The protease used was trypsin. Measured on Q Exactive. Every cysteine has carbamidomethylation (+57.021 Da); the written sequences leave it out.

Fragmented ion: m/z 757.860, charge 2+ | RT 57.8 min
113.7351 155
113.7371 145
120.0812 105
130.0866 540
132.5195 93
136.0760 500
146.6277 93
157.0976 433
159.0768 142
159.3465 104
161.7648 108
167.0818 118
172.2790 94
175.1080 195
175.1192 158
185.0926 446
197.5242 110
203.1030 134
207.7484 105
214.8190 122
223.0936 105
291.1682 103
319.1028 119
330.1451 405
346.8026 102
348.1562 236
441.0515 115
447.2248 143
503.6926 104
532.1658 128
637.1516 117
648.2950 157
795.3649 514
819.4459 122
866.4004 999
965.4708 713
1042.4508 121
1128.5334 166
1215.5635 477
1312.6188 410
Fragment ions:
- 120.0812: imm F
- 136.0760: imm Y
- 175.1080: a2
- 175.1192: y1
- 185.0926: b2-H2O
- 203.1030: b2
- 330.1451: internal PSY-H2O
- 348.1562: internal PSY
- 447.2248: internal PSYV
- 648.2950: y5
- 795.3649: y6
- 866.4004: y7
- 965.4708: y8
- 1128.5334: y9
- 1215.5635: y10
- 1312.6188: y11
Rank 1: TTPSYVAFTENER
Confidence: 0.99
Competing matches: n/a
PTMs: none; Calculated mass: 1513.7049 Da; Share of listed intensity explained: 62%; Bond coverage: 8 of 12; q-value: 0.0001; Precursor neutral mass: 1513.705 Da